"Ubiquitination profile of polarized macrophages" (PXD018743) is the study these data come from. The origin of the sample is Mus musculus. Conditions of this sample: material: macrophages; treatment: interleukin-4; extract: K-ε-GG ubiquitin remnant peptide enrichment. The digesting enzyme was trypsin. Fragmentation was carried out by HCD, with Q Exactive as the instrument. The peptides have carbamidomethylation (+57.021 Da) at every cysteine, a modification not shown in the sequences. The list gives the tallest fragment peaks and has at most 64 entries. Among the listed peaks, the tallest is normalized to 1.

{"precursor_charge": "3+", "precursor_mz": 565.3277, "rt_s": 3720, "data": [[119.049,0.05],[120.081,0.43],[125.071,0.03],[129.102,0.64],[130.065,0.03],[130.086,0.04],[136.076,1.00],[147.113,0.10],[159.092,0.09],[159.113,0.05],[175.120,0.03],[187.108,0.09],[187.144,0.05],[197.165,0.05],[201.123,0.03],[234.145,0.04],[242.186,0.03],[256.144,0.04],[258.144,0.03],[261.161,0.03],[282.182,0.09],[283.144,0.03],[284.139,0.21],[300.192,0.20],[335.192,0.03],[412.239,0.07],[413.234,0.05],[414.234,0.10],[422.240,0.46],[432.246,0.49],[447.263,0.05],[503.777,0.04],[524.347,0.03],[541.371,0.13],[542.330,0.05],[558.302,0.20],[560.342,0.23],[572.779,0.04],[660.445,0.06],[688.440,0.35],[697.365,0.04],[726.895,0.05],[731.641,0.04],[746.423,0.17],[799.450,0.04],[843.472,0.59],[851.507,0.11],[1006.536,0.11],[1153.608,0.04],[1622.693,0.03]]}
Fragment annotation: y1 +K at 147.113 | y2 +S at 234.145 | y3 +T at 335.192 | y4 +P at 432.246 | y5 +K at 560.342 | y6 +W at 746.423 | y7 +P at 843.472 | y7++ at 422.240 | y8 +Y at 1006.536 | y8++ at 503.777 | y9 +F at 1153.608 | y12++ +SVL at 726.895 | b2 +KL at 242.186 | b5 +SVL at 541.371 | b6 +F at 688.440 | b7 +Y at 851.507 | y1-H2O at 129.102 | y1-NH3 at 130.086 | y3-H2O++ at 159.092 | y4-H2O at 414.234 | y5-H2O at 542.330 | y7-H2O++ at 413.234 | b5-NH3 at 524.347 | a6 at 660.445 | internal SV-CO at 159.113 | internal SV at 187.108 | internal LS at 201.123 | internal PW-CO at 256.144 | internal LF at 261.161 | internal LSV-H2O at 282.182 | internal PW at 284.139 | internal LSV at 300.192 | internal SVLF at 447.263 | internal PWKPTS at 697.365 | imm(F) at 120.081 | imm(Y) at 136.076
Rank 1: KLSVLFYPWKPTSK
Confidence: 0.99
Not ruled out: none found
Calculated mass: 1692.9603 Da | Matched intensity: 90% | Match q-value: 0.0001 | Species: Mus musculus | Precursor neutral mass: 1692.961 Da | Stretches of unproven order: K1-L2, S3-L5